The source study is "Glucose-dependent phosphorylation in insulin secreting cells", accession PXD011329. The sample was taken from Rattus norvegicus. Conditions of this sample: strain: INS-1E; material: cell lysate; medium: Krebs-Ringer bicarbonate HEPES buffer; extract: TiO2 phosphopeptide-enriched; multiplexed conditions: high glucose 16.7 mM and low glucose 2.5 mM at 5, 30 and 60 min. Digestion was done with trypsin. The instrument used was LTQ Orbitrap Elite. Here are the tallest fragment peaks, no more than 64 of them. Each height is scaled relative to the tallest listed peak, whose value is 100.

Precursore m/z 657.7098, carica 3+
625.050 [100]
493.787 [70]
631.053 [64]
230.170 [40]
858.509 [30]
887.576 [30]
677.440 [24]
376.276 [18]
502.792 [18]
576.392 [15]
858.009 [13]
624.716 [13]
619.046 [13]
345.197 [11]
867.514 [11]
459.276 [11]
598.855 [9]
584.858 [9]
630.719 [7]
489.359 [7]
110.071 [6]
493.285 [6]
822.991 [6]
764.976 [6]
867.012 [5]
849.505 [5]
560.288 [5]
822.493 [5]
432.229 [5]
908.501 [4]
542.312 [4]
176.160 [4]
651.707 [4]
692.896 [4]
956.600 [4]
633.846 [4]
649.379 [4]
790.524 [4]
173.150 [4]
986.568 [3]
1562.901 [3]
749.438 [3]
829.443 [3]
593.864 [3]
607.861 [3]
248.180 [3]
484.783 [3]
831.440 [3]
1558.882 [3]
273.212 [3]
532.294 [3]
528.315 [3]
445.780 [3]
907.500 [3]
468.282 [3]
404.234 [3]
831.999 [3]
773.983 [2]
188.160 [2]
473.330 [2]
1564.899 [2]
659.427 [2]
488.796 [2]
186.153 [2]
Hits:
- [+229.1629]-DSQK[+229.1629]S[+79.9663]PITSLK[+229.1629] (firm, 99%)
Mass error: +0.9 ppm; Explained intensity: 58%; Cleavages seen: 10 of 10; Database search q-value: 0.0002; Protein's organism: Rattus norvegicus; Precursor neutral mass: 1970.108 Da; Residues the ladder does not order: none
Labelled peaks: tag ion (230.170); b1 (345.197); y1 (376.276); a2 (404.234); b2 (432.229); b4++ (459.276); y2 (489.359); b5-H3PO4++ (493.787); a3 (532.294); b6-H3PO4++ (542.312); b3 (560.288); y3 (576.392); b7-H3PO4++ (598.855); precursor-H3PO4+++ (625.050); b8-H3PO4++ (649.379); precursor-H2O+++ (651.707); y4-H2O (659.427); y4 (677.440); b9-H3PO4++ (692.896); b10-H3PO4++ (749.438); y10-H3PO4++ (764.976); y5 (790.524); y6 (887.576); y7-H3PO4 (956.600); b5-H3PO4 (986.568)